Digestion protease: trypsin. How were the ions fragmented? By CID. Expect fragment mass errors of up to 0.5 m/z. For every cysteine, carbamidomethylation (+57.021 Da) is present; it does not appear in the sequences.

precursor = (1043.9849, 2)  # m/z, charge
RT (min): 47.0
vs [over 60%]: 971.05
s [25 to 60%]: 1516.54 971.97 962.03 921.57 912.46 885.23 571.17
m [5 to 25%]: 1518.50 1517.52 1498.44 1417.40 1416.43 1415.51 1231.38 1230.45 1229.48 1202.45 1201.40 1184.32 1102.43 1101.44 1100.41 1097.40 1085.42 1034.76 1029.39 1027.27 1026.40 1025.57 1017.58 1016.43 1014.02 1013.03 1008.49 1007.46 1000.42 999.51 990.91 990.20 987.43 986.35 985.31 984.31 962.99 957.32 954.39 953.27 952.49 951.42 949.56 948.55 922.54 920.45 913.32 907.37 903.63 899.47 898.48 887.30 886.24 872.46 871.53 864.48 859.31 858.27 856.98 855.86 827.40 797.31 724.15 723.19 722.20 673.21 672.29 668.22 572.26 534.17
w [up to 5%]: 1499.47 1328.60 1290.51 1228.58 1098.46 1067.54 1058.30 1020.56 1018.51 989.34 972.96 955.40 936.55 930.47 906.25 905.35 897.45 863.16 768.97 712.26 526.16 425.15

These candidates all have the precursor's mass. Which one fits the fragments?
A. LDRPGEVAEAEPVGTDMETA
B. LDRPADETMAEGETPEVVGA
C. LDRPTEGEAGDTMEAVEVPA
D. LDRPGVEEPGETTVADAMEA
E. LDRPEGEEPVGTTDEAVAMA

Option B.

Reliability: confident
Assigned peaks:
- y6, 571.17
- y7 +T, 672.29
- y9 +GE, 858.27
- y10 +E, 987.43
- y13 +TMA, 1290.51
- b6, 668.22
- b7 +E, 797.31
- b8 +T, 898.48
- b9 +M, 1029.39
- b10 +A, 1100.41
- b11 +E, 1229.48
- b13 +GE, 1415.51
- b14 +T, 1516.54
- b17++ +PEV, 921.57
- b18++ +V, 971.05
- b19++ +G, 999.51
- b18-H2O++, 962.03
- y6 iso1, 572.26
- y7 iso1, 673.21
- y9 iso1, 859.31
- b10 iso1, 1101.44
- b11 iso1, 1230.45
- b13 iso1, 1416.43
- b14 iso1, 1517.52